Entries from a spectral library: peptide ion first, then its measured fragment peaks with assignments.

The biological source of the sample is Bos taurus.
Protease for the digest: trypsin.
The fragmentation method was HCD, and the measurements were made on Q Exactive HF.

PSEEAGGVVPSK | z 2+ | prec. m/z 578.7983
120.081: 50
129.102: 146 = y1-H2O
130.086: 58 = y1-NH3
147.113: 191 = y1
157.097: 247 = a2
158.095: 34
167.081: 103 = b2-H2O
171.113: 23
175.119: 158
185.092: 293 = b2
185.165: 147
186.124: 33
189.086: 31 = SE-CO internal
201.123: 49
204.134: 150
207.113: 34
213.160: 49
214.122: 32
216.135: 47 = y2-H2O
217.082: 60 = SE internal
229.118: 71
234.145: 204 = y2
235.108: 48
240.139: 28
244.134: 21
244.170: 30
257.161: 45
258.144: 61
259.093: 34 = EE internal
285.158: 55 = AGGV internal
296.124: 123 = b3-H2O
305.161: 62
313.187: 105 = y3-H2O
314.135: 110 = b3
315.133: 24
330.130: 24 = EEA internal
331.197: 1000 = y3
346.126: 49 = SEE internal
351.203: 156
368.192: 22
384.226: 26
386.201: 21
387.204: 29
392.193: 104
396.187: 36
397.173: 22
402.236: 21
414.198: 47
415.183: 41 = a4
417.160: 22 = SEEA internal
426.162: 27
430.265: 134 = y4
443.176: 145 = b4
464.285: 32
486.216: 24
497.232: 24
513.181: 23
513.277: 24
514.206: 78
515.241: 26
525.228: 29
529.320: 21
539.293: 22
543.236: 40
544.299: 47
561.313: 78
562.296: 96
571.322: 32
586.354: 37 = y6
602.276: 36
610.243: 39 = b7-H2O
612.260: 49
628.246: 86
630.269: 69
642.304: 25
643.378: 131 = y7
684.311: 23
699.330: 105 = a8
700.345: 64
702.359: 56
709.313: 56 = b8-H2O
711.324: 29
714.414: 138 = y8
727.324: 169 = b8
771.396: 126
796.367: 30
798.402: 22 = a9
805.369: 50
826.394: 61 = b9
843.456: 97 = y9
856.487: 55
884.483: 94
929.525: 30
945.456: 123
972.498: 128 = y10
984.544: 21
1012.538: 48
1041.519: 27 = y11-H2O
1044.526: 26
1059.529: 257 = y11
Est. probability: 0.99